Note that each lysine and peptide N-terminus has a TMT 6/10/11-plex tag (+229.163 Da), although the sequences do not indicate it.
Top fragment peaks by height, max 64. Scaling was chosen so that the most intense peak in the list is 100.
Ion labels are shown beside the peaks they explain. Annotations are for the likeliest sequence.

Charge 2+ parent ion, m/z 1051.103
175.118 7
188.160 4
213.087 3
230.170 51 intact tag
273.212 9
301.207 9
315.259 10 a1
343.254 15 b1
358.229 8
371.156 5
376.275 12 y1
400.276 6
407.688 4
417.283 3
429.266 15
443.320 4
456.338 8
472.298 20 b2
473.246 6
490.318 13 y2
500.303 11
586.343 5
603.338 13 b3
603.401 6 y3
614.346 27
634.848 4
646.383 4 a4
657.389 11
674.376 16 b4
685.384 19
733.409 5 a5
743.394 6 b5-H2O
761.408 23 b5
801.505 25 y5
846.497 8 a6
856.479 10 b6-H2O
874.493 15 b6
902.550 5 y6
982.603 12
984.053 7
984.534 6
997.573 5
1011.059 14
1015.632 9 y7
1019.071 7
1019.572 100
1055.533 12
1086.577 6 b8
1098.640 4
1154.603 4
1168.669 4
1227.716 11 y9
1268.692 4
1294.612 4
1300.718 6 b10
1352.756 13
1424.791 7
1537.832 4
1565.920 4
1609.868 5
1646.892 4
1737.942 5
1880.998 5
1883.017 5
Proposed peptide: LEMASLPDLTPTINK
Assignment confidence: near certain
Runners-up: n/a
Modifications: only the fixed ones | Intensity explained: 42% | Cleavages seen: 12 of 14 | From protein: Laminin subunit beta-3 (LAMB3, A0A8C0SZC7) | Position in protein: 772-786 | Residues whose order the peaks leave open: P7-D8, P11-T12

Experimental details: The sample was prepared from Canis lupus familiaris. Enzyme: trypsin. Data acquired on Orbitrap Fusion Lumos.